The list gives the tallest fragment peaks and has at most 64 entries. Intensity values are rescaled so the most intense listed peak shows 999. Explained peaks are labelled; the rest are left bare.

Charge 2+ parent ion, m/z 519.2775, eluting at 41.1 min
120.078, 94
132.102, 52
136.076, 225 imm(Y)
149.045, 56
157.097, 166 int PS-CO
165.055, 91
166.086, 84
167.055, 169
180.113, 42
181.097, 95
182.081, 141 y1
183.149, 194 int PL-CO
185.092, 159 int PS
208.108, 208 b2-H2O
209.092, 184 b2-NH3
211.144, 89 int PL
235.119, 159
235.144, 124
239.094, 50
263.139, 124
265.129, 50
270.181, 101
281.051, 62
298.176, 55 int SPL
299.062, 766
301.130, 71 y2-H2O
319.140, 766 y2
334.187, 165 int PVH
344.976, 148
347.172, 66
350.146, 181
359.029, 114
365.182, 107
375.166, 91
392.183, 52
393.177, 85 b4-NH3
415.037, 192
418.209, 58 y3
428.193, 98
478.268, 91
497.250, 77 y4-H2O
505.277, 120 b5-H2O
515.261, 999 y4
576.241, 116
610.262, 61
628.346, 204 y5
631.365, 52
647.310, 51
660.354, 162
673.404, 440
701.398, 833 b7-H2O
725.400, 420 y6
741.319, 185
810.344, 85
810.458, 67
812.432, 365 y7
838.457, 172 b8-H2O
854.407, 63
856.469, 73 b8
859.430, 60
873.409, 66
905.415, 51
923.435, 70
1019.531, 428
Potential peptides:
1) QPSPLPVHY, 99%
Modifications: none
Monoisotopic mass: 1036.5342 Da
Explained intensity: 53%
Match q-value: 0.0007
Protein's organism: Homo sapiens
Measured neutral mass: 1036.540 Da
Stretches of unproven order: Q1-P2

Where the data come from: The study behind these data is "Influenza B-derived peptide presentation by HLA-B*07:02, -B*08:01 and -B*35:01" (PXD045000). Taxonomy: Homo sapiens. Sample details: strain: C1R.B*35:01; material: B-lymphoblastoid cells; genotype: transfected with HLA-B*35:01; treatment: uninfected; extract: HLA class I peptides immunopurified with W6/32 antibody; fraction: pool 6. Digestion protocol: none (no protease). MS used: Q Exactive.